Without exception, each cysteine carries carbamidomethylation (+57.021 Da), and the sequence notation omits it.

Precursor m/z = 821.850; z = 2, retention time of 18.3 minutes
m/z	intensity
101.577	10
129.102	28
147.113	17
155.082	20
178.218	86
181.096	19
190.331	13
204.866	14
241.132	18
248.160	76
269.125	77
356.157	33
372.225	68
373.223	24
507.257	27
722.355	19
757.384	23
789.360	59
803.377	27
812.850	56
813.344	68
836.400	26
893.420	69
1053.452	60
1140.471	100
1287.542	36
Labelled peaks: 147.113 [y1 +K], 248.160 [y2 +T], 507.257 [y4 +CV], 722.355 [y6 +SQ], 836.400 [y7 +N], 893.420 [y8 +G], 1053.452 [y9 +C], 1140.471 [y10 +S], 1287.542 [y11 +F], 155.082 [b2 +PG], 269.125 [b3 +N], 356.157 [b4 +S], 129.102 [y1-H2O], 241.132 [a3], 812.850 [p-H2O++], 813.344 [p-NH3++]
Peptide: PGNSFSCGNSQCVTK - 0.99
Modified residues: only the fixed ones
Elemental formula: C65H103N21O25S2
Intensity explained: 68%
Bond coverage: 11 of 14

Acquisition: Sample conditions: run type: standard; material: synthetic tryptic peptide pool. Acquired on Orbitrap Fusion ETD with HCD. Material: synthetic peptides.